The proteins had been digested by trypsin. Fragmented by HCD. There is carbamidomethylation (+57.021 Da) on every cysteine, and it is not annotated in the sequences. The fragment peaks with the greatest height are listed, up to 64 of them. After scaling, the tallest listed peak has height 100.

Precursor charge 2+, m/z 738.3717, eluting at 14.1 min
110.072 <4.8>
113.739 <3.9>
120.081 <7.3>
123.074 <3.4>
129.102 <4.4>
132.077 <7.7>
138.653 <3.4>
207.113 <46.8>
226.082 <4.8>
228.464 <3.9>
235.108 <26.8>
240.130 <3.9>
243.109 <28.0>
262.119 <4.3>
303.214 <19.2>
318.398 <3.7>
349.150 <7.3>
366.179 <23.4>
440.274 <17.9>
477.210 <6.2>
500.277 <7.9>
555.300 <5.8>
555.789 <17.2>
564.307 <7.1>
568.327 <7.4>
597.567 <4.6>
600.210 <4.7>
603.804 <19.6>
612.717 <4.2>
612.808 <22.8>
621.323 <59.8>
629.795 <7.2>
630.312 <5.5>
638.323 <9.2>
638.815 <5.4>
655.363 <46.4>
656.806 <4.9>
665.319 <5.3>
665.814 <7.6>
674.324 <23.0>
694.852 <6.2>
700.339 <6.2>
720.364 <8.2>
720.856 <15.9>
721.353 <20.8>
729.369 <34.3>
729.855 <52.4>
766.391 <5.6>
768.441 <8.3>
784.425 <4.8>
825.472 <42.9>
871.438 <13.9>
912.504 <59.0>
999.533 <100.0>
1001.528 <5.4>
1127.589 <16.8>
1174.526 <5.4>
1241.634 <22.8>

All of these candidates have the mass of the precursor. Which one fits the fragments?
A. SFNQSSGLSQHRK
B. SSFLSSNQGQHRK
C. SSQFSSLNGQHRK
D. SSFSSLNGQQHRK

Select A (SFNQSSGLSQHRK).

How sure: confident, 99%
Fragment ions:
  110.072 imm(H)
  120.081 imm(F)
  129.102 y1-18
  207.113 a2
  235.108 b2
  243.109 int. NQ
  262.119 int. FN
  303.214 y2
  349.150 b3
  440.274 y3
  477.210 b4
  500.277 y9^2
  555.300 y10-18^2
  555.789 y10-17^2
  564.307 y10^2
  568.327 y4
  612.808 y11-17^2
  621.323 y11^2
  655.363 y5
  656.806 b12-17^2
  665.319 b12^2
  694.852 y12^2
  729.369 precursor-18^2
  729.855 precursor-17^2
  768.441 y6
  825.472 y7
  912.504 y8
  999.533 y9
  1127.589 y10
  1241.634 y11